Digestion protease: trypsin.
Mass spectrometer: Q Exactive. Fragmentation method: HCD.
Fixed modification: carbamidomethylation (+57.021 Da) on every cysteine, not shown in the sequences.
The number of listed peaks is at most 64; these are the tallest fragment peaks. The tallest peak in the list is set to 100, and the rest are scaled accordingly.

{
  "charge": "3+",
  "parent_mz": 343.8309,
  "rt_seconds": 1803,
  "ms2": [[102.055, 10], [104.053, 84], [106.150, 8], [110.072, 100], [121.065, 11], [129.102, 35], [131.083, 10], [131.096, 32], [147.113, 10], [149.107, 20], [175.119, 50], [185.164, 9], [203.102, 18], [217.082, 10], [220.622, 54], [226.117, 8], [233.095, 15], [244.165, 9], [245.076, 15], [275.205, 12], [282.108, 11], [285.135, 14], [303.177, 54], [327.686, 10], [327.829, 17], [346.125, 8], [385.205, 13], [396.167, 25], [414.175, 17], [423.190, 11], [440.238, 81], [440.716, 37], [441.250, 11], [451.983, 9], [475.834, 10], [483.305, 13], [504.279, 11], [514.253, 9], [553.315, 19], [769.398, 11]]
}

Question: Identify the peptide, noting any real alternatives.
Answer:
1) MEDTLHQR (confidence 99%)

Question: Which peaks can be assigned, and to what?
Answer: y1 175.119 | y2 303.177 | y3 440.238 | y3^2+ 220.622 | y4 553.315 | y5^2+ 327.686 | y6 769.398 | y6^2+ 385.205 | y7-H2O^2+ 440.716 | a2 233.095 | internal-DT 217.082 | internal-ED 245.076 | internal-EDT 346.125 | imm. E 102.055 | imm. M 104.053 | imm. H 110.072

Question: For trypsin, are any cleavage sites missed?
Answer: No missed sites.